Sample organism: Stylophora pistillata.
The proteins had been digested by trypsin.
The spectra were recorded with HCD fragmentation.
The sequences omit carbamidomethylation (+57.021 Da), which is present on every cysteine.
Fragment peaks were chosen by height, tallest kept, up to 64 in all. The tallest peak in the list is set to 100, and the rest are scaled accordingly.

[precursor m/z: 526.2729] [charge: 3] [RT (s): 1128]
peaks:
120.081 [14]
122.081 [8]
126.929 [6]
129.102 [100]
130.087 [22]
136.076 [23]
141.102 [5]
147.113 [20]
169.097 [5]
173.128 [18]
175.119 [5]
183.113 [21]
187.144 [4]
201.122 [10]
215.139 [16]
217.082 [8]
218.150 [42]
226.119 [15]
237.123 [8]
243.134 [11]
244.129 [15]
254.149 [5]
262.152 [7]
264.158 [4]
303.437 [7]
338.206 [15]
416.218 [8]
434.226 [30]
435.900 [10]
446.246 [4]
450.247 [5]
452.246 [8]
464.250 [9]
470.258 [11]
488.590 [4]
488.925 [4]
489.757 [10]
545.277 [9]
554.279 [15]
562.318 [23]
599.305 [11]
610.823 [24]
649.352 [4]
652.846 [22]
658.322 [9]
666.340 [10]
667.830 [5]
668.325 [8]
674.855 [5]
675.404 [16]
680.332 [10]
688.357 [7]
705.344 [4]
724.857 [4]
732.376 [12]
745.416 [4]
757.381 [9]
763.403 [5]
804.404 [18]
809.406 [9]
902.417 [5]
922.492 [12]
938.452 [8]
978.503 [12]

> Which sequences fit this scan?
[+42.0106]-ADKLESSELKSEAK (0.99)

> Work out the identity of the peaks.
m/z 129.102: y1-H2O
m/z 130.087: y1-NH3
m/z 147.113: y1
m/z 201.122: y2-NH3
m/z 215.139: internal LE-CO
m/z 217.082: internal ES
m/z 218.150: y2
m/z 243.134: internal LE
m/z 244.129: internal DK
m/z 338.206: y6++
m/z 416.218: y4-H2O
m/z 434.226: y4
m/z 446.246: y8++
m/z 450.247: y12+++
m/z 452.246: b4-H2O
m/z 470.258: b4
m/z 488.590: y13+++
m/z 488.925: y13+++ isotope
m/z 489.757: y9++
m/z 545.277: y10-H2O++
m/z 554.279: y10++
m/z 562.318: y5
m/z 599.305: b5
m/z 610.823: y11++
m/z 668.325: b6-H2O
m/z 675.404: y6
m/z 680.332: b12++
m/z 732.376: y13++
m/z 902.417: b8
m/z 978.503: y9